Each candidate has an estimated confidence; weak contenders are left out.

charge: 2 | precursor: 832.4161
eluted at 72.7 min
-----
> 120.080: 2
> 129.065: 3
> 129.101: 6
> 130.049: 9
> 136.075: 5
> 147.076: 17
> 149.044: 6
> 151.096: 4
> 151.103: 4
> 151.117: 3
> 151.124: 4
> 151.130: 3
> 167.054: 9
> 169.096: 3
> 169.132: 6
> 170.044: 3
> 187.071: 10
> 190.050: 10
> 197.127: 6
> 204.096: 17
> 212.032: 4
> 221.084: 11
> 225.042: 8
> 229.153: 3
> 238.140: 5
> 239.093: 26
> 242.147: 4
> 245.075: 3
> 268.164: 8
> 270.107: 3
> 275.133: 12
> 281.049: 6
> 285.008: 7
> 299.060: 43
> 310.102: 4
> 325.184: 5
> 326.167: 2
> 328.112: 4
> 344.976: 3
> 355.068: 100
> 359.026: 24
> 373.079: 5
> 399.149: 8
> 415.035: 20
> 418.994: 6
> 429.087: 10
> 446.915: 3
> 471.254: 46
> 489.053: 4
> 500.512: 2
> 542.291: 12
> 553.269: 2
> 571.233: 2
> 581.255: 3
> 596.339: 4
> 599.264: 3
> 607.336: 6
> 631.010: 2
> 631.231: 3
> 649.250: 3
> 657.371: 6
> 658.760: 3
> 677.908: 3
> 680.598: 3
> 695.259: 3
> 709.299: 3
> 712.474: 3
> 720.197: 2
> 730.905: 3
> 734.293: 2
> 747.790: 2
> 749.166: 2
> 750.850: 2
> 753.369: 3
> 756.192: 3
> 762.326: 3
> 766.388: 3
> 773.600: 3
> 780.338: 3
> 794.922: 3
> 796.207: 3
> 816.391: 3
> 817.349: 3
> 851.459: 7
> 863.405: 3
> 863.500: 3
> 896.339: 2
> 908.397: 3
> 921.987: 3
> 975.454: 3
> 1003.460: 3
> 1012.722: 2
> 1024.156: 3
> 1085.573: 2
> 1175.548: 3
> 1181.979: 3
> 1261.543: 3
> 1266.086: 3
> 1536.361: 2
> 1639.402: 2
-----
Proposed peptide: EDTAYSLQLTAPVAGQ [99%]
Modified residues: none
Formula: C72H114N18O27
Theoretical neutral mass: 1662.8101 Da
Mass error: +4.5 ppm
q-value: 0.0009
Protein: Angiopoietin-related protein 4 (ANGPTL4, Q9BY76)
Precursor neutral mass: 1662.818 Da
Fragment ions:
147.076  y1
204.096  y2
275.133  y3
471.254  y5
542.291  y6
245.075  b2
780.338  b7
908.397  b8
129.065  y1-H2O
130.049  y1-NH3
187.071  y2-NH3
328.112  b3-H2O
399.149  b4-H2O
762.326  b7-H2O
1003.460  b9-H2O
1175.548  b11-H2O
268.164  internal APV
325.184  internal PVAG
136.075  Y immonium

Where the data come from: Biological source: Homo sapiens. Conditions of this sample: material: tumor tissue; clinical group: clear cell renal cell carcinoma; extract: HLA class II peptides (Tü39 and L243 immunoprecipitation). The peptides were analyzed without enzymatic digestion. The fragmentation method was HCD, and the measurements were made on LTQ Orbitrap.